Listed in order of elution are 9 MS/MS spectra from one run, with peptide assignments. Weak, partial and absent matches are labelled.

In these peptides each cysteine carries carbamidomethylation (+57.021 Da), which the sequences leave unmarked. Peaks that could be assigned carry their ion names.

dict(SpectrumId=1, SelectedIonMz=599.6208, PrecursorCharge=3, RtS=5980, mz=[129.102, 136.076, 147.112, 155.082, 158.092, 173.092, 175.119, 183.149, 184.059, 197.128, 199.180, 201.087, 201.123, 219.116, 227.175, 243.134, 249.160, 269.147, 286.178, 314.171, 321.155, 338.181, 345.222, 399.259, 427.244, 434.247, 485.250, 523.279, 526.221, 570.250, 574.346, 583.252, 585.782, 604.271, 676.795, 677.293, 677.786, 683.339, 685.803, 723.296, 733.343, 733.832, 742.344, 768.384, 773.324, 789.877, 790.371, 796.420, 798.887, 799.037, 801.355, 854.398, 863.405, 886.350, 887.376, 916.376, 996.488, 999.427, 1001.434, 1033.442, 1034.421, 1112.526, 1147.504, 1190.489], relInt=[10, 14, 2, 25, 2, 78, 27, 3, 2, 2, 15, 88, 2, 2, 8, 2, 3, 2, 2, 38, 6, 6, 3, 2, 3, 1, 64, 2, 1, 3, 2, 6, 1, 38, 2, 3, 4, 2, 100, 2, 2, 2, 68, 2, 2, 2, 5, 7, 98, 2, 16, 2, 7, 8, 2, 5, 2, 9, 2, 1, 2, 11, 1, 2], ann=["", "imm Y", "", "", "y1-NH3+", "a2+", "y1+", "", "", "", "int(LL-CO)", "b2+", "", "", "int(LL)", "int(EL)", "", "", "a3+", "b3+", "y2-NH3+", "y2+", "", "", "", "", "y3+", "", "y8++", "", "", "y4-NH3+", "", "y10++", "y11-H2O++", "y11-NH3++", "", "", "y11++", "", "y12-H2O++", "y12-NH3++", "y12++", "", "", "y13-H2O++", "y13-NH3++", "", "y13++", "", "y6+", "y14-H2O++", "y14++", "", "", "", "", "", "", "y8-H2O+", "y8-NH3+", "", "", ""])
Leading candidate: AELLYGVIDNSDFYR with a sodium ion in place of a proton (+21.982 Da); the site is not settled
Match probability: 0.90
Other possibilities: nothing close

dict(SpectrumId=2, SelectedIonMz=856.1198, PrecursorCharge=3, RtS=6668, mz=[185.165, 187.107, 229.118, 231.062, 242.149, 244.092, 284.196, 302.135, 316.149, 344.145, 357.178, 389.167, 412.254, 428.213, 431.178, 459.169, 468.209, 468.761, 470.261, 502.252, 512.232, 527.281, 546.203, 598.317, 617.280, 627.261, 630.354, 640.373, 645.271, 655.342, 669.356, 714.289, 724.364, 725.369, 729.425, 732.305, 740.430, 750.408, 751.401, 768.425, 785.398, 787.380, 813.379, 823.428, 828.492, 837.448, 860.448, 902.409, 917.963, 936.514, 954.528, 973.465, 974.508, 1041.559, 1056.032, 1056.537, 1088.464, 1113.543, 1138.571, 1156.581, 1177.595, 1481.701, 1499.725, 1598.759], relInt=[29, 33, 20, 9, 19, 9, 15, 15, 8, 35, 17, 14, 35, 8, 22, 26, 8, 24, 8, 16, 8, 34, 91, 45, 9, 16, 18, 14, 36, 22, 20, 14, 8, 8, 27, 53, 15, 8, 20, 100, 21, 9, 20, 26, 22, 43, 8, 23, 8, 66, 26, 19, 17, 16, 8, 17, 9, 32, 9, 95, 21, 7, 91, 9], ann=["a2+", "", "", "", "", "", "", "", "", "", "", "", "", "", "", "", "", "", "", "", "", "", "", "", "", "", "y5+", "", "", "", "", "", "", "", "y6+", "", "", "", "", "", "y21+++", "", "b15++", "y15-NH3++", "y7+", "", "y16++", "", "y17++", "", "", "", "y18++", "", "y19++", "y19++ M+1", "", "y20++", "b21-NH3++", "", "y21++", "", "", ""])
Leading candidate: LVKDYLDGVDVAEGELVVLENVR with a sodium ion in place of a proton (+21.982 Da) (unlocalised)
Match probability: 0.40
Other possibilities: nothing close

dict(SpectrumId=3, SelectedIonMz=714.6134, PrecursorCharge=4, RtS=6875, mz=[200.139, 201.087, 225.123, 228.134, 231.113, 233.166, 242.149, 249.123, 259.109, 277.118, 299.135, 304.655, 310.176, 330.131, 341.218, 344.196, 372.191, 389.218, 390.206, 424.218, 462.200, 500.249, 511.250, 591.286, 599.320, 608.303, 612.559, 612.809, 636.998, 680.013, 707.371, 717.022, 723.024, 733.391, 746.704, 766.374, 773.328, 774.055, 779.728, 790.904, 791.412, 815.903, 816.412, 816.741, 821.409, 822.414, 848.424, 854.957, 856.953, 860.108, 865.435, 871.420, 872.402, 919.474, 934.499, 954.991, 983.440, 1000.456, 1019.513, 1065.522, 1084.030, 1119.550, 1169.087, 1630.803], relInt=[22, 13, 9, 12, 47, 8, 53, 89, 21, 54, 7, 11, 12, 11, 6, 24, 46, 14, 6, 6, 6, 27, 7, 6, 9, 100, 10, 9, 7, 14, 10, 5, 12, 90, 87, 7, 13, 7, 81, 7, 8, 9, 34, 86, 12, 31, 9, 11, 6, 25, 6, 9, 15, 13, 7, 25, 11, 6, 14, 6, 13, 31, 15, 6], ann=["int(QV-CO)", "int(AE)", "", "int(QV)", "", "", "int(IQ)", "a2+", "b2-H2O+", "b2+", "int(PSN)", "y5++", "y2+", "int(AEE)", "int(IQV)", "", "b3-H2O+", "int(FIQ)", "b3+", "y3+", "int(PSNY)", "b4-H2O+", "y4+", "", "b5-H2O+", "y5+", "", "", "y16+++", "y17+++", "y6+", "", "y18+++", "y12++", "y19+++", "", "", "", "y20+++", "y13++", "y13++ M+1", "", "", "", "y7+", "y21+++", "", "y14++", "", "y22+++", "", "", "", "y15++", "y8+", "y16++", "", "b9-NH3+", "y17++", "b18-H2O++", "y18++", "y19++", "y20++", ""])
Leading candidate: EFIQVAEEAEKDFRDLLNVPSNYK at M+1
Match probability: 0.99
Other possibilities: nothing close
Explained intensity: 76% | Order not fixed by the main ion series: E1-F2, F13-L16, Y23-K24

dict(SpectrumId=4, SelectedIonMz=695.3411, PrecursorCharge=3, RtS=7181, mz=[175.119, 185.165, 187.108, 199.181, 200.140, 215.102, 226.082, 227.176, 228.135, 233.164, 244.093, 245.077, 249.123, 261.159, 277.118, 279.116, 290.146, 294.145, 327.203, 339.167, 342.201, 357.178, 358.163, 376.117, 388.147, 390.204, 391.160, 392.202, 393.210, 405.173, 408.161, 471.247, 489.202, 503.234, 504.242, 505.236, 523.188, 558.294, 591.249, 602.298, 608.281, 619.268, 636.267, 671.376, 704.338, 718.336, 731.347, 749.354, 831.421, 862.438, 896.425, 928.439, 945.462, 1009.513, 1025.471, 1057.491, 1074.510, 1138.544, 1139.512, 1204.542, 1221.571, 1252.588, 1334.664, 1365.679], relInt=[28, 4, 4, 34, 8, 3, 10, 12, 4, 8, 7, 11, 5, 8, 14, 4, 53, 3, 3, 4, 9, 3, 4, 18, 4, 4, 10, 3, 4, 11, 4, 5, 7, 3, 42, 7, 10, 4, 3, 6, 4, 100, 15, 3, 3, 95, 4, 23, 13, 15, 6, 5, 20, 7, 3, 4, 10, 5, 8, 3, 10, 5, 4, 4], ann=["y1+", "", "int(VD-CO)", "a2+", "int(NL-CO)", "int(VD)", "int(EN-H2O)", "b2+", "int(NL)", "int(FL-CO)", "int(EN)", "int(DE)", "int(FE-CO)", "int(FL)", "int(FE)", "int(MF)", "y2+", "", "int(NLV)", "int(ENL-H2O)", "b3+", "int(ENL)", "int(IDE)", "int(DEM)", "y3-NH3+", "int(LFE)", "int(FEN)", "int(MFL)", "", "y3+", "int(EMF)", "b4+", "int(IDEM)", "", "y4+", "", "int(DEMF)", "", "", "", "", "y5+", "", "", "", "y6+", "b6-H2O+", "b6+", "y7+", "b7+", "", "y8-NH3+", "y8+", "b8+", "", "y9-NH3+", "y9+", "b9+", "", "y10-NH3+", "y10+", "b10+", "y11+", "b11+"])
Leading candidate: IIDEMFLFENLVDVDDR at M+1
Match probability: 0.99
Other possibilities: nothing close
Explained intensity: 90% | Order not fixed by the main ion series: M5-F6

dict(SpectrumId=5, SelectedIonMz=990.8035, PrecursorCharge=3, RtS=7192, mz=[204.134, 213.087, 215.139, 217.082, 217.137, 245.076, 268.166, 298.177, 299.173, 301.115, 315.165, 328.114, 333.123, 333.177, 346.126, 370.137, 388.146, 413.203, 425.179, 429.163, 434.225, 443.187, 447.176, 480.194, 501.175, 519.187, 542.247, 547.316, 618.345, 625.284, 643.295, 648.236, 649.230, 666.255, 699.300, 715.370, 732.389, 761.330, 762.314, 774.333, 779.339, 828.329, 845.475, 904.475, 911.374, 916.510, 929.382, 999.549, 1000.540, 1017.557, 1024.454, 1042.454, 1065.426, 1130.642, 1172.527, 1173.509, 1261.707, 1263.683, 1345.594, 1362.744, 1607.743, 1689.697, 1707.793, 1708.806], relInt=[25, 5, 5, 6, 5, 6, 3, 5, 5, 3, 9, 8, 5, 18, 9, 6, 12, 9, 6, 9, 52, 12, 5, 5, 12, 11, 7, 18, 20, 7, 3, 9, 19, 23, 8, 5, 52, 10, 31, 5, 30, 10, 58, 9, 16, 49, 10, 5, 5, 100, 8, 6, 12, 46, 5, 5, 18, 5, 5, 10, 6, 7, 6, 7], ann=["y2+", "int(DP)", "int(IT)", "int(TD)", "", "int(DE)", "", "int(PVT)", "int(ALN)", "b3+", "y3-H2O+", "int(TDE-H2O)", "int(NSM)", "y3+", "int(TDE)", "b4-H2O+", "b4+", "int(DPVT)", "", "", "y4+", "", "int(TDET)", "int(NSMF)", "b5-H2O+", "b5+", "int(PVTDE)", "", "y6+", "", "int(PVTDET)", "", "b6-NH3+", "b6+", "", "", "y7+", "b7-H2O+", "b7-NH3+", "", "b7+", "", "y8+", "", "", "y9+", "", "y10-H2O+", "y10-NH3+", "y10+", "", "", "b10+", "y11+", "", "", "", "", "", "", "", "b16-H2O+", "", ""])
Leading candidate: ADNSMFIGNDPVTDETMITALNALTEGK at M+2
Match probability: 0.99
Other possibilities: nothing close
Explained intensity: 76% | Order not fixed by the main ion series: A1-N3, G8-D10, P11-M17, A23-L24, G27-K28

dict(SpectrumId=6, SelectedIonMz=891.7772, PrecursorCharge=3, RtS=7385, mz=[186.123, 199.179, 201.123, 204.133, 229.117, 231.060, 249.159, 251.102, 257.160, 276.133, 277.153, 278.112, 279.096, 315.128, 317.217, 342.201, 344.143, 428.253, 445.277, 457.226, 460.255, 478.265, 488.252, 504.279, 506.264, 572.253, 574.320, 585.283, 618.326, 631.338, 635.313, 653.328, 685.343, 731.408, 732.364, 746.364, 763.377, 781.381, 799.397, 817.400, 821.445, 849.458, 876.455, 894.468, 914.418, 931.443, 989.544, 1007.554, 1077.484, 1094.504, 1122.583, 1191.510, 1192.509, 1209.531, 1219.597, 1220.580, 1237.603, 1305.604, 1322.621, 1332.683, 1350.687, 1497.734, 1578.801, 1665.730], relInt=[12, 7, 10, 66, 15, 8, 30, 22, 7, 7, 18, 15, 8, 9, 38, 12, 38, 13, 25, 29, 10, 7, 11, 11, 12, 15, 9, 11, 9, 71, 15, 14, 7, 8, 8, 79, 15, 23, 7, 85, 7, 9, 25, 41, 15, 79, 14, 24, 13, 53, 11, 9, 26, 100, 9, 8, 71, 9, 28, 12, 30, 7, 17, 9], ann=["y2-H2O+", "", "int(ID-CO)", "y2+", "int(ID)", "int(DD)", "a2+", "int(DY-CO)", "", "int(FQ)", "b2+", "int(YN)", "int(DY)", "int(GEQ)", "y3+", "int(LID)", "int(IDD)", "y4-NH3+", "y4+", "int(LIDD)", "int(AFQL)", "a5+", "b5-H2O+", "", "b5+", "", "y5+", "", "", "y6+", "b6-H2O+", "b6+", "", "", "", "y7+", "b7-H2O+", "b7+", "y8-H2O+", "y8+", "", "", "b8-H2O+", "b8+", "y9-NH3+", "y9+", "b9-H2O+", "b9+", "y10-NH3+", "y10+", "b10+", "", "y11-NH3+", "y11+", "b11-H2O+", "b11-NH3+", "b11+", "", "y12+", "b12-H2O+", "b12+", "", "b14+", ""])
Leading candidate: YLGTAFQLIDDLLDYNADGEQLGK at M+1
Match probability: 0.99
Other possibilities: nothing close
Explained intensity: 91% | Order not fixed by the main ion series: Y1-L2, G3-A5, G23-K24

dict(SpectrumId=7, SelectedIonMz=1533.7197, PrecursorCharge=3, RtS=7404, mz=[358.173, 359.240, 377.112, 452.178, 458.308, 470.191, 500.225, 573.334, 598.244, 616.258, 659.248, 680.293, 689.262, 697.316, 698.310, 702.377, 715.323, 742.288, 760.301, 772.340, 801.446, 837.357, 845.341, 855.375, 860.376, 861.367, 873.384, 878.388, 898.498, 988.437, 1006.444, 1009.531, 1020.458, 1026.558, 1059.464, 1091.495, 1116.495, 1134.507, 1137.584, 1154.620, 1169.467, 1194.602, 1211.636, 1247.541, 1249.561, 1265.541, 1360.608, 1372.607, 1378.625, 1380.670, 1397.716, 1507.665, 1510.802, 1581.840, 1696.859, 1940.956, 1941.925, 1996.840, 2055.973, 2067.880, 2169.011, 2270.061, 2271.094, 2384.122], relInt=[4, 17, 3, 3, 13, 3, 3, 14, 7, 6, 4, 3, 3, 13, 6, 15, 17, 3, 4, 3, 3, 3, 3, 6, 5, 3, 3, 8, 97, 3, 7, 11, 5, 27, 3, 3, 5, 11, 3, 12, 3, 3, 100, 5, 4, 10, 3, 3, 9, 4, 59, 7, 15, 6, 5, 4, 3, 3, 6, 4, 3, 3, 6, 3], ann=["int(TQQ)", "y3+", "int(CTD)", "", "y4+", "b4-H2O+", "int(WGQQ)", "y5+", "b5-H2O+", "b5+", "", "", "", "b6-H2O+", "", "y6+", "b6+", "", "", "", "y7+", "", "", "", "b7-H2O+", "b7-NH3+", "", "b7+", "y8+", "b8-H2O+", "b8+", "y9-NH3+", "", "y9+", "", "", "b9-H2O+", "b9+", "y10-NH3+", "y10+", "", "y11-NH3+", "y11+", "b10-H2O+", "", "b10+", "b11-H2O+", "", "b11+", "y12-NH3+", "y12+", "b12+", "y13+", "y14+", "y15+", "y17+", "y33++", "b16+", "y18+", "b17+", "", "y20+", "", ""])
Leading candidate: EETQQVYQQMLECTDIAFLTLDDEDALWGQQPVEDVIAR at M+2
Match probability: 0.99
Other possibilities: nothing close
Explained intensity: 88% | Order not fixed by the main ion series: E1-Q5, C13-I16, F18-L19, T20-L21, D23-E24, I37-R39

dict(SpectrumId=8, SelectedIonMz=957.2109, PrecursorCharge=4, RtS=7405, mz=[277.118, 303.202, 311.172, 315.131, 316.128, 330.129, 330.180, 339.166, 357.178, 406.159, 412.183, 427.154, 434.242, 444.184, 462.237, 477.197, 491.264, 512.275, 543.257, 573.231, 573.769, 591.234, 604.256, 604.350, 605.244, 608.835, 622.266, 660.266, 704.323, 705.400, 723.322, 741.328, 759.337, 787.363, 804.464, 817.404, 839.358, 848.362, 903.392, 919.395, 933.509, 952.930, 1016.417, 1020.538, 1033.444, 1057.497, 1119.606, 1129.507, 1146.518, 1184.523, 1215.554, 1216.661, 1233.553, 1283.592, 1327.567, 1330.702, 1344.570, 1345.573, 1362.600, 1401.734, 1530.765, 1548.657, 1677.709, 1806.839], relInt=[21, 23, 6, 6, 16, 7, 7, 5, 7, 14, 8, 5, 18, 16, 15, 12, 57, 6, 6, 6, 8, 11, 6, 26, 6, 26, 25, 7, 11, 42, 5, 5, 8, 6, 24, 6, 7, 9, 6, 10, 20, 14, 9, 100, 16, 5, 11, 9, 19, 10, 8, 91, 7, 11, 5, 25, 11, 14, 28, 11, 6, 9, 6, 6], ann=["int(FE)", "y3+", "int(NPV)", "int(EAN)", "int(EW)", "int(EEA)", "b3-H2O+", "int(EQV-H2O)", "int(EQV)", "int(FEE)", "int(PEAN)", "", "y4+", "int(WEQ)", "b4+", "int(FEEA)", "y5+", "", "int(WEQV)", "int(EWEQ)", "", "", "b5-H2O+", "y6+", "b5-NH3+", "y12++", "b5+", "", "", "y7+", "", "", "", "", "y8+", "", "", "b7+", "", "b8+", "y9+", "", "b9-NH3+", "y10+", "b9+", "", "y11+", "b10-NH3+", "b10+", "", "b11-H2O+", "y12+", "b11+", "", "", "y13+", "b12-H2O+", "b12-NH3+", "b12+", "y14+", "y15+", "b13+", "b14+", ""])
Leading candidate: FSLNCPEANLSEWEQVIFEEANPVSEVTIGMVGK at M+2
Match probability: 0.99
Other possibilities: nothing close
Explained intensity: 85% | Order not fixed by the main ion series: F1-N4, P6-E7, Q15-E19, V32-K34

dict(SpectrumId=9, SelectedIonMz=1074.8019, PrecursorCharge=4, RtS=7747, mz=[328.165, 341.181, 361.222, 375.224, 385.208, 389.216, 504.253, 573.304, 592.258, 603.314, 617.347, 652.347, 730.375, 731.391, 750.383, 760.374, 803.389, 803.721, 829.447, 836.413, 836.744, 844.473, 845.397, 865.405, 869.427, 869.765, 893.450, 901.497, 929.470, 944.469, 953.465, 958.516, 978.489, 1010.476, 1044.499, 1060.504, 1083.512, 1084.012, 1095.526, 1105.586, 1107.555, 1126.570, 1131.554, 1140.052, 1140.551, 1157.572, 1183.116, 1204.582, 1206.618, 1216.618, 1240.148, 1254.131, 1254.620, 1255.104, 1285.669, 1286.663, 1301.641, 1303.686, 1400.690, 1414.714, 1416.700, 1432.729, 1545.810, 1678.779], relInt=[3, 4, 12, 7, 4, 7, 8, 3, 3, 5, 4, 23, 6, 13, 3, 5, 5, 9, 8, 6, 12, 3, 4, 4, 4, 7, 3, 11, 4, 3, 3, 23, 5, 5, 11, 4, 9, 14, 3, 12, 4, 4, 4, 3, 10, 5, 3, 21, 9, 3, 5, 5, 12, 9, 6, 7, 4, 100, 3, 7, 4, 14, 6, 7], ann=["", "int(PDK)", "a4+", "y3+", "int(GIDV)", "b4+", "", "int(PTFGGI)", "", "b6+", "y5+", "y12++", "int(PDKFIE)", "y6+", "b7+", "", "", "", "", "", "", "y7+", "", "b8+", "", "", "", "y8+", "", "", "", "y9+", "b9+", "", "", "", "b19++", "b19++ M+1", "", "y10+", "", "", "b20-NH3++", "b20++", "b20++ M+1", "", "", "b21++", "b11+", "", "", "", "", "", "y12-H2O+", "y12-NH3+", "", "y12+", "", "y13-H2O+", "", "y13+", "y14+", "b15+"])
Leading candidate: FAGIDVFDIEVDELDPDKFIEVVAALEPTFGGINLEDIK at M+3
Match probability: 0.99
Other possibilities: nothing close
Explained intensity: 68% | Order not fixed by the main ion series: F1-I4, D5-V6, E10-V11, D12-D15, P16-F19, V22-A25, P28-T29, L35-E36, D37-K39

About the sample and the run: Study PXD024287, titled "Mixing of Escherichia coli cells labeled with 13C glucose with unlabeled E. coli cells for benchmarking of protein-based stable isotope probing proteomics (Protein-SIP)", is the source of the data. Sample origin: Escherichia coli. Benchmark for protein-based stable isotope probing (Protein-SIP) algorithms. Escherichia coli was grown to near-complete labeling on M9 glucose in which 1% or 10% of the glucose was single-carbon (13C2) or fully labeled (13C1-6) 13C glucose, in triplicate cultures. Labeled cells were then mixed with unlabeled cells at fixed ratios (50% to 99% unlabeled) to test quantification of partial labeling. Proteins were digested with trypsin. The measurements used Q Exactive Plus as the mass spectrometer and HCD for fragmentation.